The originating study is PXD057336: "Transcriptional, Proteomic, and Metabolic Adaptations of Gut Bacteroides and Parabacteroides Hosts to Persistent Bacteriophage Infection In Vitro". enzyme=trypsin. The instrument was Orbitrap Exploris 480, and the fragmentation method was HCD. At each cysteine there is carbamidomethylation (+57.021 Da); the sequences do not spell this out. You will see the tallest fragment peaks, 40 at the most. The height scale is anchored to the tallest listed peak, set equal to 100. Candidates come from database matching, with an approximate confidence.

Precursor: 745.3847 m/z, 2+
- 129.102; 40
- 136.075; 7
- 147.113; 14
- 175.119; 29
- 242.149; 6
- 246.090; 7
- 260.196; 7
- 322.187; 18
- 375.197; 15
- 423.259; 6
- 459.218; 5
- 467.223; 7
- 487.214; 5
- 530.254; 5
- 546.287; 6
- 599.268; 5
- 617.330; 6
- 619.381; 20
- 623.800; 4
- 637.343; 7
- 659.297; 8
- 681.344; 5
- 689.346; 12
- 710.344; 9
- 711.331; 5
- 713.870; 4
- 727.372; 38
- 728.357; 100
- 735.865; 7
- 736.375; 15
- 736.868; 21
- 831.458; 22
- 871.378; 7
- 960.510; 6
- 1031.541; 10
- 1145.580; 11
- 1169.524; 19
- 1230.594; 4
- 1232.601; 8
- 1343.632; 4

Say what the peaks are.
147.113 → y1 +K
260.196 → y2 +I
423.259 → y3 +Y
619.381 → y5 +PV
831.458 → y7 +PD
960.510 → y8 +E
1031.541 → y9 +A
1145.580 → y10 +N
637.343 → y11(2+) +K
459.218 → b4
530.254 → b5 +A
659.297 → b6 +E
871.378 → b8 +PD
1343.632 → b12
129.102 → y1-H2O
736.375 → prec-H2O(2+)
736.868 → prec-NH3(2+)
136.075 → immonium Y

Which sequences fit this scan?
TDKNAEPDPVYIK
Chance of being right: 0.90
Next best: n/a

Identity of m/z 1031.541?
The ion y9 gives the peak at m/z 1031.541; it corresponds to the last 9 residues (AEPDPVYIK), charge 1+.